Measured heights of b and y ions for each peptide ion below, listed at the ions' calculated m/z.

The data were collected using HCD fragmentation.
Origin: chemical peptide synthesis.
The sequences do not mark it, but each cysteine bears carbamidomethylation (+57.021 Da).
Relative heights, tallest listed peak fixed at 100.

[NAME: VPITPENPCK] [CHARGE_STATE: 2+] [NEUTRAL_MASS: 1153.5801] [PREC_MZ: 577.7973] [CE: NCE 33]
Mass	abundance	assignment
147.113	5	y1
197.128	29	b2
307.143	4	y2
310.213	6	b3
372.671	9	y6^2
404.196	32	y3
411.260	11	b4
423.195	7	y7^2
518.239	13	y4
528.263	49	y9^2
647.282	6	y5
744.334	100	y6
751.398	3	b7
845.382	86	y7
958.466	33	y8
1055.519	12	y9

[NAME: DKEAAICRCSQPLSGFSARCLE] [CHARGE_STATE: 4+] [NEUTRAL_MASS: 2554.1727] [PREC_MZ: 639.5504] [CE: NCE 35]
Mass	abundance	assignment
148.060	63	y1
187.090	2	b3^2
244.129	14	b2
261.145	11	y2
314.669	2	b6^2
368.176	3	y6^2
373.172	12	b3
421.175	3	y3
440.533	2	b11^3
441.711	4	y7^2
444.209	7	b4
472.883	2	b12^3
513.737	1	y9^2
515.246	18	b5
539.589	2	b14^3
552.750	9	b9^2
577.276	11	y4
596.266	23	b10^2
618.806	4	y11^2
628.330	9	b6
648.313	25	y5
660.295	100	b11^2
708.822	8	b12^2
735.345	56	y6
765.364	10	b13^2
837.390	8	b15^2
882.414	11	y7
939.435	22	y8
1026.467	50	y9
1139.551	3	y10
1319.583	2	b11

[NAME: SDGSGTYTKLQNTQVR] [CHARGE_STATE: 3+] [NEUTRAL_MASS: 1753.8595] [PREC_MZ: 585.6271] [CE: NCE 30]
Mass	abundance	assignment
175.119	14	y1
252.150	1	y4^2
274.187	10	y2
347.120	1	b4
373.201	3	y6^2
402.246	14	y3
429.743	4	y7^2
449.201	15	b9^2
503.294	26	y4
617.337	83	y5
626.794	2	b12^2
677.318	1	b13^2
745.395	100	y6
858.479	26	y7
897.395	42	b9
1010.479	12	b10
1138.537	3	b11

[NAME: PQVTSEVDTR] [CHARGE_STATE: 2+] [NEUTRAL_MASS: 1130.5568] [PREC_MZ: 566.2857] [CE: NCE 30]
Mass	abundance	assignment
175.119	11	y1
226.119	90	b2
276.167	66	y2
325.187	22	b3
391.194	5	y3
426.235	7	b4
490.262	10	y4
619.305	9	y5
706.337	23	y6
741.378	3	b7
807.384	68	y7
856.405	15	b8
906.453	100	y8
1034.511	21	y9

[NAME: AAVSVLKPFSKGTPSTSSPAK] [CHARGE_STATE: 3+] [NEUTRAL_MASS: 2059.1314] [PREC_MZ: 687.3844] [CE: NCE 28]
Mass	abundance	assignment
143.081	27	b2
147.113	13	y1
218.150	2	y2
242.150	26	b3
315.203	19	y3
329.182	21	b4
387.703	28	y8^2
402.235	5	y4
428.250	12	b5
438.227	2	y9^2
489.267	4	y5
530.785	6	y11^2
541.334	6	b6
574.301	6	y12^2
590.314	6	y6
593.353	6	b12^2
643.877	14	b13^2
647.836	3	y13^2
677.346	8	y7
696.362	71	y14^2
760.409	40	y15^2
774.399	80	y8
816.951	52	y16^2
866.486	25	y17^2
873.475	2	b18^2
875.447	10	y9
910.002	100	y18^2
913.551	2	b9
932.468	39	y10
959.536	27	y19^2
995.054	2	y20^2
1000.583	3	b10
1060.563	5	y11
1128.678	2	b11
1147.595	5	y12
1286.747	3	b13
1391.717	18	y14

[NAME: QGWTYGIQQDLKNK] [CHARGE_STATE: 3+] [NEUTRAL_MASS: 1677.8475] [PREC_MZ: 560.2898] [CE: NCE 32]
Mass	abundance	assignment
147.113	34	y1
186.087	19	b2
251.671	10	y4^2
261.156	48	y2
389.251	28	y3
437.243	19	y7^2
493.785	12	y8^2
502.335	35	y4
522.296	100	y9^2
603.828	90	y10^2
617.362	46	y5
654.351	55	y11^2
709.857	51	b12^2
745.420	47	y6
747.391	11	y12^2
775.902	7	y13^2
806.383	6	b7
873.479	50	y7
986.563	7	y8
1043.584	30	y9
1206.648	6	y10
1307.695	3	y11

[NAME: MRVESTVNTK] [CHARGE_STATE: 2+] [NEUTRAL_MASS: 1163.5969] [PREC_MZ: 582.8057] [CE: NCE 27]
Mass	abundance	assignment
147.113	48	y1
248.160	64	y2
288.149	13	b2
362.203	45	y3
387.217	3	b3
402.208	4	b7^2
459.229	16	b8^2
461.272	6	y4
509.753	32	b9^2
516.260	24	b4
562.320	5	y5
603.292	10	b5
649.352	19	y6
704.340	31	b6
778.394	5	y7
803.408	97	b7
877.463	22	y8
917.451	100	b8
1018.499	57	b9

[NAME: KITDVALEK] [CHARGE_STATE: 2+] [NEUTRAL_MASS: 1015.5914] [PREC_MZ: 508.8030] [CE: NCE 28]
Mass	abundance	assignment
147.113	14	y1
242.186	10	b2
276.155	11	y2
343.234	2	b3
389.239	7	y3
458.261	6	b4
460.277	9	y4
557.329	3	b5
559.345	15	y5
628.366	7	b6
674.372	10	y6
741.451	8	b7
775.420	100	y7
870.493	9	b8
888.504	47	y8